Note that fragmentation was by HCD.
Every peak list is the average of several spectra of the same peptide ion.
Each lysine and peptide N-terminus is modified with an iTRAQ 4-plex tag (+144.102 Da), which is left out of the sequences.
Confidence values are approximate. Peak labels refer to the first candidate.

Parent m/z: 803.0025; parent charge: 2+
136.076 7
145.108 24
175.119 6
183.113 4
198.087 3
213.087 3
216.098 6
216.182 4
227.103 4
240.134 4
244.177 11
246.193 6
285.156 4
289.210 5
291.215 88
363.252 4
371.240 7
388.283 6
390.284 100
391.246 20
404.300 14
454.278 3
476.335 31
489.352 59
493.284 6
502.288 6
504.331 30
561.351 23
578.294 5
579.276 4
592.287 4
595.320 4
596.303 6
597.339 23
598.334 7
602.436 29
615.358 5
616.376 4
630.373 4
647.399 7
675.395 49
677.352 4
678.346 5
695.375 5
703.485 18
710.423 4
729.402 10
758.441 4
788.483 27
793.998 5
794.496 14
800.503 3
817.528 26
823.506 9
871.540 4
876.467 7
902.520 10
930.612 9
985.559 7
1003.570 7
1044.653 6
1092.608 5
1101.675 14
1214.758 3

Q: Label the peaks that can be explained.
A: 291.215 -> y1 +K | 390.284 -> y2 +V | 489.352 -> y3 +V | 602.436 -> y4 +L | 703.485 -> y5 +T | 817.528 -> y6 +N | 930.612 -> y7 +L | 1044.653 -> y8 +N | 1101.675 -> y9 +G | 1214.758 -> y10 +I | 244.177 -> b1 +V | 391.246 -> b2 +F | 504.331 -> b3 +I | 561.351 -> b4 +G | 675.395 -> b5 +N | 788.483 -> b6 +L | 902.520 -> b7 +N | 1003.570 -> b8 +T | 800.503 -> y6-NH3 | 985.559 -> b8-H2O | 216.182 -> a1 | 363.252 -> a2 | 476.335 -> a3 | 647.399 -> a5 | 793.998 -> prec-H2O(2+) | 794.496 -> prec-NH3(2+) | 198.087 -> internal-NT-H2O | 216.098 -> internal-NT | 285.156 -> internal-IGN | 145.108 -> tag ion

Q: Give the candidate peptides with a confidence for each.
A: VFIGNLNTLVVK
Estimated confidence: near certain